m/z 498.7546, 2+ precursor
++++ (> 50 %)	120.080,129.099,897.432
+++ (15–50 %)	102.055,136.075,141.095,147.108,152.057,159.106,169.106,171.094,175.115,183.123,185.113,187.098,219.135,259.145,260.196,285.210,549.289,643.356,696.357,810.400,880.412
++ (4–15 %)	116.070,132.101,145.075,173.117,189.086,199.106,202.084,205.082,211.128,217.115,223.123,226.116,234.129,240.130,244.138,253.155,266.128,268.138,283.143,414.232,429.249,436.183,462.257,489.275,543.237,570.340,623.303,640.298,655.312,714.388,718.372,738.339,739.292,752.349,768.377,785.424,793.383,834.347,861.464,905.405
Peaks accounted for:
260.196: y2
462.257: y4
549.289: y5
696.357: y6
810.400: y7
897.432: y8
880.412: y8-NH3
283.143: b3-H2O
436.183: internal SNFS
120.080: immonium F
Match: VSNFSSDIK
Confidence: high, 99%
Not ruled out: none
Formula: C43H69N11O16; Monoisotopic mass: 995.4924 Da; Precursor mass error: +2.3 ppm; Share of listed intensity explained: 24%; Residues the ladder does not order: S6-D7, I8-K9

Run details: The digesting enzyme was trypsin.